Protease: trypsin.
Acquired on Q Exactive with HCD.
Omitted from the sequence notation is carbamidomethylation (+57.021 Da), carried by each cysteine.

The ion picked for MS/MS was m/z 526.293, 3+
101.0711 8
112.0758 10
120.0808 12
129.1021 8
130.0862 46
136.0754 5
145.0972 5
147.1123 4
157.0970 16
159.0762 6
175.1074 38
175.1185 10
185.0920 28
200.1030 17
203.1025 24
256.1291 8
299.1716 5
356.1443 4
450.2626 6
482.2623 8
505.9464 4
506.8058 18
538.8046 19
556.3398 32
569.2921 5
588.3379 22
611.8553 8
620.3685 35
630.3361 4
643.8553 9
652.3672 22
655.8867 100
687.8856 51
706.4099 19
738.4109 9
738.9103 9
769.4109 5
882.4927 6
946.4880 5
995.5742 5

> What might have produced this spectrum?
{"TTAQVLIRFPM(+15.99)QR": 0.99}

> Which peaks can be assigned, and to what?
655.8867 [y11-64^2], 687.8856 [y11^2], 175.1074 [a2], 620.3685 [y10-64^2], 556.3398 [y9-64^2], 185.0920 [b2-18], 203.1025 [b2], 652.3672 [y10^2], 588.3379 [y9^2], 706.4099 [y12-64^2], 538.8046 [y8^2], 506.8058 [y8-64^2], 200.1030 [AQ internal], 120.0808 [imm(F)], 175.1185 [y1], 738.9103 [y12^2 13C], 643.8553 [y10-17^2], 738.4109 [y12^2], 256.1291 [b3-18], 101.0711 [imm(Q)], 482.2623 [y7^2], 450.2626 [y7-64^2], 299.1716 [AQV internal], 946.4880 [y7-17], 630.3361 [y5-64]

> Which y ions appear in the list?
y1, y7, y8, y9, y10, y11 and y12.

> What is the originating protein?
Aldo-keto reductase family 1 member B1 (AKR1B1, P15121), residues 244 to 256.